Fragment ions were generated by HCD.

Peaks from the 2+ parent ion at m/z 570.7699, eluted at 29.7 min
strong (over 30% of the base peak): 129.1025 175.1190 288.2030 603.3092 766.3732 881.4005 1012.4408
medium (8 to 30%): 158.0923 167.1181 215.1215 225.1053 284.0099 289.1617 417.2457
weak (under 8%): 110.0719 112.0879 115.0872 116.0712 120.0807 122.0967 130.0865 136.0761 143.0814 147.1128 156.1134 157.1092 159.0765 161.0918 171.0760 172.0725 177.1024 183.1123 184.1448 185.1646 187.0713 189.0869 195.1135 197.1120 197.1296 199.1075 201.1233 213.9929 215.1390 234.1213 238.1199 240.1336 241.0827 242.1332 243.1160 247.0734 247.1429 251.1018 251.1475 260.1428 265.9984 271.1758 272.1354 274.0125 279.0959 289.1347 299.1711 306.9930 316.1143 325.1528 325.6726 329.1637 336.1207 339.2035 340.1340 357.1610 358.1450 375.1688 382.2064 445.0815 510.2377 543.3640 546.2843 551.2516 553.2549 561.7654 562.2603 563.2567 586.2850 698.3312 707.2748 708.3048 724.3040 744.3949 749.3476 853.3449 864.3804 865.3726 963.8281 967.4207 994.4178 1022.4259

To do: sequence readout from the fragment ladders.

Charge 2+ and m/z 570.7699 put the neutral mass of the precursor at 1139.525 Da.

With water plus a proton (19.018) as the starting point, the y ladder from the C-terminus reads:
y1 175.1190: +156.1012 = R
y2 288.2030: +113.0840 = L/I
y3 417.2457: +129.0427 = E
y4 546.2843: +129.0386 = E
y5 603.3092: +57.0249 = G
y6 766.3732: +163.0640 = Y
y7 881.4005: +115.0273 = D
y8 1012.4408: +131.0403 = M
End of the y ladder to MH+: 128.09 = K

b ions read from the N-terminal end; the starting point is a proton (1.007):
b2 260.1428: +259.1355 = a gap, perhaps K + M
b3 375.1688: +115.0260 = D
b? 724.3040: +349.1352 = a gap, perhaps W + Y
b? 853.3449: +129.0409 = E
Last b -> MH+ - H2O (whole peptide): 269.18 = a gap, perhaps L/I + R

The peptide that matches is KMDYGEELR, with a calculated mass of 1139.528 Da. Caveat: nothing in these steps tells L from I.

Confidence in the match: 0.99
Assigned peaks: {"immonium R-NH3": 112.0879, "immonium Y": 136.0761, "y1-H2O": 157.1092, "y1-NH3": 158.0923, "internal GE-CO": 159.0765, "y1": 175.1190, "internal GE": 187.0713, "b2-H2O": 242.1332, "b2-NH3": 243.1160, "internal MD": 247.0734, "internal DY-CO": 251.1018, "b2": 260.1428, "y2-NH3": 271.1758, "internal DY": 279.0959, "y2": 288.2030, "internal GEE": 316.1143, "internal DYG": 336.1207, "b3-H2O": 357.1610, "b3-NH3": 358.1450, "b3": 375.1688, "y3": 417.2457, "y4": 546.2843, "p-H2O++": 561.7654, "p-NH3++": 562.2603, "y5-NH3": 586.2850, "y5": 603.3092, "b6-NH3": 707.2748, "b6": 724.3040, "y6-NH3": 749.3476, "y6": 766.3732, "b7": 853.3449, "y7-NH3": 864.3804, "y7": 881.4005, "y8": 1012.4408}